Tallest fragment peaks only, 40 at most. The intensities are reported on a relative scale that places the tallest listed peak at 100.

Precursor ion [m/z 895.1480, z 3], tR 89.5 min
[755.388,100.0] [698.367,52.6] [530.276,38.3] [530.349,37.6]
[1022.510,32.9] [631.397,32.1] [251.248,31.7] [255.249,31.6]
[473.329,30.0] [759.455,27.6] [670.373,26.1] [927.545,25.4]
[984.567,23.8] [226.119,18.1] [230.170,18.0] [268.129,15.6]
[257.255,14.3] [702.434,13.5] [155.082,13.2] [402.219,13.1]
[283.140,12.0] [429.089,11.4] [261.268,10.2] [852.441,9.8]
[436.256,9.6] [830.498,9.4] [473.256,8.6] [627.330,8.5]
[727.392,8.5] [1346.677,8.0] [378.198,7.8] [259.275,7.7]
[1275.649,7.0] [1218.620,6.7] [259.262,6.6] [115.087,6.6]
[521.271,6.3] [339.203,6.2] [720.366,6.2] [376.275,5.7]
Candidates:
#1 [TMT6plex]-GDAGPAGPP[Oxidation]GPVGAAGPQGPAGATGPK[TMT6plex] - moderate
Neutral mass: 2682.422 Da
Matched peaks:
155.082: internal GP
226.119: internal PQ
230.170: tag ion
268.129: internal GPP[Oxidation]
283.140: internal GPQ
376.275: y1
402.219: b2
473.256: b3
473.329: y2
521.271: internal PP[Oxidation]GPVG
530.276: b4
530.349: y3
627.330: b5
631.397: y4
670.373: a6
698.367: b6
702.434: y5
727.392: a7
755.388: b7
759.455: y6
830.498: y7
852.441: b8
927.545: y8
984.567: y9
1022.510: b10
1218.620: b12
1275.649: b13
1346.677: b14

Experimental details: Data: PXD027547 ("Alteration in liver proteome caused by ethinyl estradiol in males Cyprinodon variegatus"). Sample species: Cyprinodon variegatus. Experimental condition: run type: fraction series; material: liver; sex: male; TMT mix: 5 ethinyl estradiol 100 ng/L pools and 5 solvent control (DMSO) pools; time: 7 days exposure. Digestion: trypsin. Source instrument: LTQ Orbitrap Elite.